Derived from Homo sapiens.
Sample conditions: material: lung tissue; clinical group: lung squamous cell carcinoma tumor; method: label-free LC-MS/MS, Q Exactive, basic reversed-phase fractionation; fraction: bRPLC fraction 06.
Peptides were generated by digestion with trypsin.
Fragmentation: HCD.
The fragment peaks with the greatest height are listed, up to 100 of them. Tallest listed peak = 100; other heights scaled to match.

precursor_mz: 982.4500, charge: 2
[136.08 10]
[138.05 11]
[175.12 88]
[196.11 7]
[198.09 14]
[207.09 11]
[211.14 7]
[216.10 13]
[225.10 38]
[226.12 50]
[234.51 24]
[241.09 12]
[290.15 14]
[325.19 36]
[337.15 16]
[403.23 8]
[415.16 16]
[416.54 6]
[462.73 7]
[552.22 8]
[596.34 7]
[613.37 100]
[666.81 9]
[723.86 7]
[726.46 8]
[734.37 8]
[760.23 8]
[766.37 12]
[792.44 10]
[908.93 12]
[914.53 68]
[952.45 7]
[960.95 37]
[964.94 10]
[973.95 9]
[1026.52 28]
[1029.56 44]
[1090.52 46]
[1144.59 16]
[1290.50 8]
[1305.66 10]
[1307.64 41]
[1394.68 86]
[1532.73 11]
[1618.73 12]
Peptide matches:
1) [Carbamyl]-SQSSHSYDDSTLPLIDR, 99%
Mods: carbamylation on the N-terminus | Molecular formula: C81H126N24O33 | Theoretical neutral mass: 1962.8919 Da | Precursor mass error: -3.3 ppm | Cleavages seen: 11 of 16 | Protein: Catenin delta-1 (CTNND1, O60716) | Position in protein: 859-875
Annotation:
Imm-Y 136.08
y1 175.12
internal QS-H2O 198.09
internal SH-H2O 207.09
internal LP 211.14
internal QS 216.10
internal SH 225.10
b2-H2O 241.09
y2 290.15
y3 403.23
b4-H2O 415.16
b5-H2O 552.22
y5-NH3 596.34
y5 613.37
y6 726.46
y13²⁺ 766.37
y16-NH3²⁺ 908.93
y8 914.53
y9 1029.56
y10 1144.59
y11 1307.64
y12 1394.68